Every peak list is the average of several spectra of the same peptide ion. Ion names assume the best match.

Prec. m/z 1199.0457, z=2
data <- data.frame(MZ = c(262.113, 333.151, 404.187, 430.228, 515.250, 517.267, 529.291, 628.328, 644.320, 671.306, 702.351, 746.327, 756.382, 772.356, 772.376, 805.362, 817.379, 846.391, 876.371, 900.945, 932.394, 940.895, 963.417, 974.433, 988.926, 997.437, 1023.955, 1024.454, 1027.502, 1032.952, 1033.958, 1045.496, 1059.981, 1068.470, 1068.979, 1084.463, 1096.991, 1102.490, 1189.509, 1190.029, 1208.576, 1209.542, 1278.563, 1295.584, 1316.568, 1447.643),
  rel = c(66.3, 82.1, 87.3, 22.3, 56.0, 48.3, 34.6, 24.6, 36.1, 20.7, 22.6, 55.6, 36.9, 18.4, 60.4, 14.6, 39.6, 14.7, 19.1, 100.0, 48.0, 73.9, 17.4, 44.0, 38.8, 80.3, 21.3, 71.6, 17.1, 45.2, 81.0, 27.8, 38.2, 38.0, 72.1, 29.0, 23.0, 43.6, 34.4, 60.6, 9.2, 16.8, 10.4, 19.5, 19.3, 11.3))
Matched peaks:
mz,ion
262.11,y2
333.15,y3
404.19,y4
430.23,b5
517.27,y5
529.29,b6
644.32,b7
702.35,y7
772.38,b8
817.38,y8
932.39,y9
974.43,b10
1027.50,y10-H2O
1045.50,y10
1084.46,b11-H2O
1102.49,b11
1189.51,b12
1190.03,parent-H2O++
1208.58,y11
1278.56,y12-NH3
1295.58,y12
1447.64,b14-H2O
Top hit: VVSGSVDQSDQSYLDDGQIAAGW 0.99
Theoretical neutral mass: 2396.0768 Da | Cleavages seen: 15 of 22 | Order taken from the database: V1-S5, S9-D10, G17-Q18, G22-W23

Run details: The sample is from Zea mays. Fragmentation used: CID.